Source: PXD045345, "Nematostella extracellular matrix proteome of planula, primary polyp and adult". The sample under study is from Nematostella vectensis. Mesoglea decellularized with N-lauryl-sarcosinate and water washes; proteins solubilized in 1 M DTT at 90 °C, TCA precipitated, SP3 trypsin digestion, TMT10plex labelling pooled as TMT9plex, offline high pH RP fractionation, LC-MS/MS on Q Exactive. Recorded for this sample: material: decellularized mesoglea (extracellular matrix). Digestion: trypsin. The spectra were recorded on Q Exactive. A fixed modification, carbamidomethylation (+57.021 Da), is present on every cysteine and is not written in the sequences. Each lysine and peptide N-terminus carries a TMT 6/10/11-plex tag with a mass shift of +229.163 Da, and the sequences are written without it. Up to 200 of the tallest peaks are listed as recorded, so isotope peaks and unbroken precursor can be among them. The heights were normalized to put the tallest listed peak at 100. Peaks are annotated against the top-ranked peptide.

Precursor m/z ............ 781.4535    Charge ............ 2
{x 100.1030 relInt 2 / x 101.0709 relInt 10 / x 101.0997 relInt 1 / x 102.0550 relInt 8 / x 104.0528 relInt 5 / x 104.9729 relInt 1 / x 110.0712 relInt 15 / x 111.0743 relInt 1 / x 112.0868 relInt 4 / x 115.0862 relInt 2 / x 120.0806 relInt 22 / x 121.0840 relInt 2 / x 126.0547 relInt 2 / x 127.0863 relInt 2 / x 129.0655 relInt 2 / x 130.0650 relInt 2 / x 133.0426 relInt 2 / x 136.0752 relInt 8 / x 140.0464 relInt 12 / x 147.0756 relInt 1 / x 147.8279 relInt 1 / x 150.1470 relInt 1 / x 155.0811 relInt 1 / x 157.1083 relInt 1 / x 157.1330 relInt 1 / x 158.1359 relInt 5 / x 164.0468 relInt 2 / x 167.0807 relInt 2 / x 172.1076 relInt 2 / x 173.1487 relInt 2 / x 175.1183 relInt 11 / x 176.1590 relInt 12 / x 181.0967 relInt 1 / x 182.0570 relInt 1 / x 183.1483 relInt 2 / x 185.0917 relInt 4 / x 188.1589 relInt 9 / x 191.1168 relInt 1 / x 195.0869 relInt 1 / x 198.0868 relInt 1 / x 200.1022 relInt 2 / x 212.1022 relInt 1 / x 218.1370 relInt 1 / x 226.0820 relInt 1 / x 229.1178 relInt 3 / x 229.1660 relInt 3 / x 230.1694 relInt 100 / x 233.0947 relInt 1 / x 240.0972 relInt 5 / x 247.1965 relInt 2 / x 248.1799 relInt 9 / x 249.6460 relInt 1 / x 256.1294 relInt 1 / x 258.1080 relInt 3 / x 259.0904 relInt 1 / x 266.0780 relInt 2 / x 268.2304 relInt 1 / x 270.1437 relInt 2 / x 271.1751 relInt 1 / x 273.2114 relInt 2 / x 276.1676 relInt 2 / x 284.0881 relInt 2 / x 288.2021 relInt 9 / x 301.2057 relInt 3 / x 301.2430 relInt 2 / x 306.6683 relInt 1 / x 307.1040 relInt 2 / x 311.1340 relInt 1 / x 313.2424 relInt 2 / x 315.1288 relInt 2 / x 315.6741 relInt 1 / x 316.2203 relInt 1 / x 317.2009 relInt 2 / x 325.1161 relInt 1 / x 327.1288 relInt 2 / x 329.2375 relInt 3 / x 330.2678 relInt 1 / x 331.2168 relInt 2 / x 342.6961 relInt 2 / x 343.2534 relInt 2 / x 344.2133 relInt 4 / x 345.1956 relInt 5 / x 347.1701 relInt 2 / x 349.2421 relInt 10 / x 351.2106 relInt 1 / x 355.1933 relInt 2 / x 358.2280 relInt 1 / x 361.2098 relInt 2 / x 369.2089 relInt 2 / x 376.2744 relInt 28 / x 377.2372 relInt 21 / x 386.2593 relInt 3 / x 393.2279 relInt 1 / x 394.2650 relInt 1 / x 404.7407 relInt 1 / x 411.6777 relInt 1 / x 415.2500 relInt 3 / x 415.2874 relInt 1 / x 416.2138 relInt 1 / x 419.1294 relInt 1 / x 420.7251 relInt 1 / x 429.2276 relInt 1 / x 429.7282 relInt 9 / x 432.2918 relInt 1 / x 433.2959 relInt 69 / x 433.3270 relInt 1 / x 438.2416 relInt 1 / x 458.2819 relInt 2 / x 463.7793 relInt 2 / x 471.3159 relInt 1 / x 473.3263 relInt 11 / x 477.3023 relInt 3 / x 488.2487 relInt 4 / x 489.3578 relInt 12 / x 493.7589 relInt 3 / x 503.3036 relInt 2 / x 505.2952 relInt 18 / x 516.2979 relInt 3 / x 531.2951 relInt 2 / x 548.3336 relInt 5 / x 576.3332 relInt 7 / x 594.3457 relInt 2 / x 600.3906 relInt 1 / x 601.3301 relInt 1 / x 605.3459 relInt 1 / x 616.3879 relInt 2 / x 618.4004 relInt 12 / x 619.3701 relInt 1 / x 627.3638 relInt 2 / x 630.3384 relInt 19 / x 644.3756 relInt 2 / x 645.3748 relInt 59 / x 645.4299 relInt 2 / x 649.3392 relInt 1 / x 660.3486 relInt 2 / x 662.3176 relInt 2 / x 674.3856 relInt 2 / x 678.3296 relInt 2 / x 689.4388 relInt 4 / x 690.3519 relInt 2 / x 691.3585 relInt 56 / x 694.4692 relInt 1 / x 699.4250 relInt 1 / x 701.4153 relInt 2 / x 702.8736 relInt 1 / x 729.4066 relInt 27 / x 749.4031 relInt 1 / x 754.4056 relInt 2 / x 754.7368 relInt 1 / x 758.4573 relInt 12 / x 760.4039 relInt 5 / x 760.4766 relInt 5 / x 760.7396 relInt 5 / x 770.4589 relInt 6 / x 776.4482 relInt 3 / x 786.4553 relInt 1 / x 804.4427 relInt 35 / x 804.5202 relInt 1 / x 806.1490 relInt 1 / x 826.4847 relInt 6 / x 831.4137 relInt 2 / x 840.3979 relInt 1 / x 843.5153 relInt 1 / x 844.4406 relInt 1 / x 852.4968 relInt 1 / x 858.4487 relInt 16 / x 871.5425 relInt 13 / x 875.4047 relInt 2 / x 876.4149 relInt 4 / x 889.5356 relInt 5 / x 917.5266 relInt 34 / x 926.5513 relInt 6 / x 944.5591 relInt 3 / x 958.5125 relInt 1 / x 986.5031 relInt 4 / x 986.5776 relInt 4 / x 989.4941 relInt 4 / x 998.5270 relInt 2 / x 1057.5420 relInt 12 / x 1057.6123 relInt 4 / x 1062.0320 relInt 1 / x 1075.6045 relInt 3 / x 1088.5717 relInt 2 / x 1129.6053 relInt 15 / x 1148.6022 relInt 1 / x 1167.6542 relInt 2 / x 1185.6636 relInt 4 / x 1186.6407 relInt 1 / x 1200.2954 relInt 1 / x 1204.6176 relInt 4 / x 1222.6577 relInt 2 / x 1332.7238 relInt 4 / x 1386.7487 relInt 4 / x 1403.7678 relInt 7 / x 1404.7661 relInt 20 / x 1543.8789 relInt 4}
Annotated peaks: 230.1694 -> intact tag, 433.2959 -> y2, 645.3748 -> y4, 691.3585 -> b4, 804.4427 -> b5, 917.5266 -> b6, 376.2744 -> y1, 120.0806 -> Imm-F, 377.2372 -> b1, 505.2952 -> b2, 1129.6053 -> b8, 871.5425 -> y6, 758.4573 -> y5, 101.0709 -> Imm-Q, 349.2421 -> a1, 576.3332 -> b3, 889.5356 -> a6, 548.3336 -> a3, 1185.6636 -> y9, 986.5776 -> y7, 1057.6123 -> y8, 477.3023 -> a2, 229.1178 -> internal DL, 776.4482 -> a5, 200.1022 -> internal QA, 315.1288 -> internal QAD, 627.3638 -> y4-18, 1167.6542 -> y9-18, 531.2951 -> y3-17, 121.0840 -> Imm-F+i, 172.1076 -> internal QA-28, 415.2874 -> y2-18
Suggested sequence: FQADLLPDGK
Assignment confidence: near certain, 99%
Alternative assignments: -
Modified residues: only the fixed ones | Molecular formula: C66[13C]8H118N14[15N]2O20 | Precursor error: +0.5 ppm | Share of listed intensity explained: 51% | Bond coverage: 8 of 9 | Protein's organism: Nematostella vectensis | Measured neutral mass: 1560.892 Da | Order taken from the database: P7-D8